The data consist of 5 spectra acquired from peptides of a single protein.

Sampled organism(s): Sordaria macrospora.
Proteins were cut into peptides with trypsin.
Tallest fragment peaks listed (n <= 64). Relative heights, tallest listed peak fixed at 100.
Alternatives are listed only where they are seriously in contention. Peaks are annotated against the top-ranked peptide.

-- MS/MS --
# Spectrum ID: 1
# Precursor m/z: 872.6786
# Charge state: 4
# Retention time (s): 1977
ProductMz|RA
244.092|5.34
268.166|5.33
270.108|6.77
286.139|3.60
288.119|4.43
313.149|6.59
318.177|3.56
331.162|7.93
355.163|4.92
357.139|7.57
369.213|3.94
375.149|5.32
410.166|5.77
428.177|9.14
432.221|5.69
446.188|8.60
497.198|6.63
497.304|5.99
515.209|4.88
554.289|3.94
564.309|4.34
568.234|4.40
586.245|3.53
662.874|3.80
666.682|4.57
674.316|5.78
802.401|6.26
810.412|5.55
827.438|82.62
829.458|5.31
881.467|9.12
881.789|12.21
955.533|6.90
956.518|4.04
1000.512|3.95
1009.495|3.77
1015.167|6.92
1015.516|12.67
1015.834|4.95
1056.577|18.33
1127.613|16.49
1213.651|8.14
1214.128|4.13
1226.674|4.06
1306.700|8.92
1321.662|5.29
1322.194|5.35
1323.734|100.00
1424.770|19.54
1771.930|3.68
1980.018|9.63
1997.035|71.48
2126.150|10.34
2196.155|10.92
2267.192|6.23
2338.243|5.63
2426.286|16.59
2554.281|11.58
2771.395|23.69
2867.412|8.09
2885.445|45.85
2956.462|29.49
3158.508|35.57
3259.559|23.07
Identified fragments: 1323.734 is y13+, 827.438 is y8+, 1997.035 is y19+, 1424.770 is y14+, 1056.577 is y10+, 1127.613 is y11+, 2554.281 is y25+, 2196.155 is y21+, 1980.018 is y19-NH3+, 428.177 is b5-H2O+, 1306.700 is y13-NH3+, 446.188 is b5+, 2867.412 is y28-NH3+, 331.162 is b4+, 955.533 is y9+, 270.108 is int. ATD-H2O, 313.149 is b4-H2O+, 2267.192 is y22+, 497.304 is int. PVATK, 674.316 is int. PQEAFT, 432.221 is y4+, 2338.243 is y23+, 810.412 is y8-NH3+, 244.092 is int. NE, 268.166 is int. PVA, 375.149 is int. SATD, 355.163 is int. PQE, 515.209 is b6-H2O+, 288.119 is int. ATD, 564.309 is y11++, 1226.674 is y12+, 369.213 is int. TPVA, 1771.930 is y17+, 318.177 is y3+, 586.245 is b7-H2O+
Potential peptides:
  ASATDSANESESAAAKPQEAFTPVATKPQAVNGNK [0.99]

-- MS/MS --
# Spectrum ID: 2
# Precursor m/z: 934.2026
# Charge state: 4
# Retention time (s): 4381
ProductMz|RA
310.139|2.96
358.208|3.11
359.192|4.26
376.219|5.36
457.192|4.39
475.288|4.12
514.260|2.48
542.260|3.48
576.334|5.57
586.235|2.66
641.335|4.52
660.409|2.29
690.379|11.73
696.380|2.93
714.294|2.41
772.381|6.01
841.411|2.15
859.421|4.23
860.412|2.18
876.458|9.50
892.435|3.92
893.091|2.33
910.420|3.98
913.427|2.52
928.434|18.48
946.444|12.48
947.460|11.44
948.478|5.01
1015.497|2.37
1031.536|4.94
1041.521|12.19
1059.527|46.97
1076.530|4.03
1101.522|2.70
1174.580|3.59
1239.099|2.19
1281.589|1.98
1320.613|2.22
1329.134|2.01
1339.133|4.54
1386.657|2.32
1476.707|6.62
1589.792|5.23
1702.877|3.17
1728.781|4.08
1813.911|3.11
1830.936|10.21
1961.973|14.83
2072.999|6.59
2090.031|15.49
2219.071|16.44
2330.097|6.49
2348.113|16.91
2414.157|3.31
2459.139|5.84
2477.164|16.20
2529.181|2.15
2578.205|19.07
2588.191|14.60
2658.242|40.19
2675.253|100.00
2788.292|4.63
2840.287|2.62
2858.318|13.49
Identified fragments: 2675.253 is y22+, 1059.527 is b9+, 2658.242 is b22+, 2578.205 is y21+, 928.434 is b8-H2O+, 2348.113 is y19+, 2219.071 is y18+, 2477.164 is y20+, 2090.031 is y17+, 1961.973 is y16+, 2858.318 is b24+, 946.444 is b8+, 1041.521 is b9-H2O+, 690.379 is y6+, 1830.936 is y15+, 876.458 is y7+, 1476.707 is y12+, 2072.999 is y17-NH3+, 2330.097 is y19-H2O+, 772.381 is b6+, 2459.139 is y20-H2O+, 576.334 is y5+, 376.219 is y3+, 1589.792 is y13+, 1031.536 is a9+, 641.335 is b5+, 457.192 is int. PTEE, 359.192 is y3-NH3+, 859.421 is b7+, 475.288 is y4+, 1076.530 is y9+, 892.435 is y22+++, 2414.157 is b20+, 1702.877 is y14+, 1813.911 is y15-NH3+, 358.208 is y3-H2O+, 1101.522 is y18-NH3++, 586.235 is int. PTEEE, 514.260 is int. LRDE, 714.294 is int. PTEEEQ, 1386.657 is b12+, 1320.613 is y11+, 841.411 is b7-H2O+, 2529.181 is b21+, 1329.134 is y22-H2O++
Potential peptides:
  KPQTWMSSLPTEEEQMQLLRDEEAWNTVQTK [0.99]

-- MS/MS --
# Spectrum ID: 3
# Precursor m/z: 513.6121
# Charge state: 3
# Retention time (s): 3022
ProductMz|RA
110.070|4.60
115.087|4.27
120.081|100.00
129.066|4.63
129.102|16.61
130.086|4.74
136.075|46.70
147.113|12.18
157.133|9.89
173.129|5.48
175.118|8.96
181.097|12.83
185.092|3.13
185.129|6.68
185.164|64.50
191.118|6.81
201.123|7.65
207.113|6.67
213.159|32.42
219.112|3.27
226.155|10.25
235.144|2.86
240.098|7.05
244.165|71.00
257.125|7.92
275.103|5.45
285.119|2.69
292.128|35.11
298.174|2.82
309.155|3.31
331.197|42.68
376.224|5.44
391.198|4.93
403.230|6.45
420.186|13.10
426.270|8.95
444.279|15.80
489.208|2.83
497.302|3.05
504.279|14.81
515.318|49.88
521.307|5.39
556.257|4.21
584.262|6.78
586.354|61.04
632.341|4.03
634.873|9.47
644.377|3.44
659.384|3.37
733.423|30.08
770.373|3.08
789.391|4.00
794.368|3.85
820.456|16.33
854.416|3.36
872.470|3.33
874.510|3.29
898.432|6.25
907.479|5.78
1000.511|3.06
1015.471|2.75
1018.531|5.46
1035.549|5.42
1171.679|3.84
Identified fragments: 120.081 is Imm-F, 244.165 is y2+, 185.164 is a2+, 586.354 is y6+, 515.318 is y5+, 136.075 is Imm-Y, 331.197 is y3+, 292.128 is int. YQ, 213.159 is b2+, 733.423 is y7+, 129.102 is y1-H2O+, 820.456 is y8+, 444.279 is y4+, 504.279 is b4+, 420.186 is int. YQQ, 147.113 is y1+, 226.155 is y2-H2O+, 157.133 is int. AL-CO, 426.270 is y4-H2O+, 257.125 is int. QQ, 201.123 is int. LS, 191.118 is int. FA-CO, 185.129 is int. AL, 403.230 is int. FAAL, 907.479 is y9+, 173.129 is int. LS-CO, 1018.531 is y10-NH3+, 376.224 is b3+, 1035.549 is y10+, 391.198 is int. VYQ, 130.086 is y1-NH3+, 632.341 is b5+, 219.112 is int. FA, 185.092 is int. SP, 497.302 is y5-H2O+, 298.174 is int. LSP
Potential peptides:
  IVYQQSSFAALSPK [0.99]

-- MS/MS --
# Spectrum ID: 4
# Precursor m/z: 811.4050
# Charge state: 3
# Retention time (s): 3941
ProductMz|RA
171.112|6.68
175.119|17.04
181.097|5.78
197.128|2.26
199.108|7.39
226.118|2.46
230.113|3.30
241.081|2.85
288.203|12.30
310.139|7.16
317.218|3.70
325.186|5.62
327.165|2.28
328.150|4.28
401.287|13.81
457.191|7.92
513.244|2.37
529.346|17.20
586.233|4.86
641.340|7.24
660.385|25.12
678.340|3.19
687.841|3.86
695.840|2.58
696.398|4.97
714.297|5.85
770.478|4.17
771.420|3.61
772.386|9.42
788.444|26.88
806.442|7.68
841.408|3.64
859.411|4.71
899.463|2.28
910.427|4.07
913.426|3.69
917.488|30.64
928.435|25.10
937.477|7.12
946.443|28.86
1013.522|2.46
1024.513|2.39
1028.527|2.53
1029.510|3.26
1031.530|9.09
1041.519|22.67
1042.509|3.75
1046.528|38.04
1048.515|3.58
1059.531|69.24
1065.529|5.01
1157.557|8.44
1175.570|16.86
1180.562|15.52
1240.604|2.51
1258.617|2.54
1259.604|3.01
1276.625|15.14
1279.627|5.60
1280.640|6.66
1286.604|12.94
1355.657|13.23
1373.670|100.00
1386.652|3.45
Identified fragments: 1373.670 is y11+, 1059.531 is b9+, 1046.528 is y8+, 917.488 is y7+, 946.443 is b8+, 788.444 is y6+, 660.385 is y5+, 928.435 is b8-H2O+, 1041.519 is b9-H2O+, 529.346 is y4+, 175.119 is y1+, 1175.570 is y9+, 1276.625 is y10+, 401.287 is y3+, 1355.657 is y11-H2O+, 288.203 is y2+, 772.386 is b6+, 1031.530 is a9+, 1157.557 is y9-H2O+, 457.191 is int. PTEE, 199.108 is int. PT, 641.340 is b5+, 310.139 is int. PTE-H2O, 171.112 is int. PT-CO, 714.297 is int. PTEEEQ, 181.097 is int. PT-H2O, 586.233 is int. PTEEE, 859.411 is b7+, 328.150 is int. PTE, 1042.509 is b9-NH3+, 841.408 is b7-H2O+, 771.420 is y6-NH3+, 230.113 is int. QT, 1029.510 is y8-NH3+, 678.340 is y11-H2O++, 1258.617 is y10-H2O+, 1028.527 is y8-H2O+, 1240.604 is b11-NH3+, 226.118 is int. PQ, 513.244 is int. PQTW, 327.165 is int. PQT
Potential peptides:
  KPQTWMSSLPTEEEQMQLLR [0.99]

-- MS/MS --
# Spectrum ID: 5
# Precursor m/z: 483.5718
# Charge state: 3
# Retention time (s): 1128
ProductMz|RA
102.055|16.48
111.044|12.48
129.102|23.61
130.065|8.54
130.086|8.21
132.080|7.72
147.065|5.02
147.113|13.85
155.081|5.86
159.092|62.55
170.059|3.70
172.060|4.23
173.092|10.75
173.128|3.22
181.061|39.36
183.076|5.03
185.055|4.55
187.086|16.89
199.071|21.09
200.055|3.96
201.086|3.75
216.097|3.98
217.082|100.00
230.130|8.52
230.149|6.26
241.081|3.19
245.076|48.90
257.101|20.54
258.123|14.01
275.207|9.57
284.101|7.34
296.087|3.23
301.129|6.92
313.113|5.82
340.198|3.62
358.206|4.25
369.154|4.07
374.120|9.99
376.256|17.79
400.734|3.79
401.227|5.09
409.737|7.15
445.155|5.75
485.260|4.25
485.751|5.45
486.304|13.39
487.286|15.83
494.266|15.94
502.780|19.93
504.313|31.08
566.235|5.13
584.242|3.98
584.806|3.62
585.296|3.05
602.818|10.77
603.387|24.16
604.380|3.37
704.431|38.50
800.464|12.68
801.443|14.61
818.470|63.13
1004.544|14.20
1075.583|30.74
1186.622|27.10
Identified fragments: 217.082 is a2+, 818.470 is y7+, 159.092 is Imm-W, 245.076 is b2+, 704.431 is y6+, 504.313 is y4+, 1075.583 is y9+, 1186.622 is y10-H2O+, 603.387 is y5+, 129.102 is y1-H2O+, 502.780 is y8++, 376.256 is y3+, 102.055 is Imm-E, 494.266 is y8-NH3++, 487.286 is y4-NH3+, 801.443 is y7-NH3+, 1004.544 is y8+, 258.123 is int. AW, 147.113 is y1+, 486.304 is y4-H2O+, 800.464 is y7-H2O+, 602.818 is y10++, 173.092 is int. EA-CO, 374.120 is b3+, 275.207 is y2+, 230.130 is int. AW-CO, 130.086 is y1-NH3+, 409.737 is y7++, 301.129 is int. WN, 230.149 is int. TK, 445.155 is b4+, 401.227 is y7-NH3++, 183.076 is int. EA-H2O, 358.206 is int. QTK, 216.097 is int. NT, 400.734 is y7-H2O++, 201.086 is int. EA, 340.198 is int. QTK-H2O
Potential peptides:
  DEEAWNTVQTKK [0.99]

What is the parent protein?
Uncharacterized protein (SMACR_02812, A0A8S8ZVF3).

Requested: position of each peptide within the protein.
KPQTWMSSLPTEEEQMQLLR (361-380), KPQTWMSSLPTEEEQMQLLRDEEAWNTVQTK (361-391), DEEAWNTVQTKK (381-392), ASATDSANESESAAAKPQEAFTPVATKPQAVNGNK (400-434), IVYQQSSFAALSPK (437-450).

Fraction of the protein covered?
That is 81 of 465 residues, so 17%.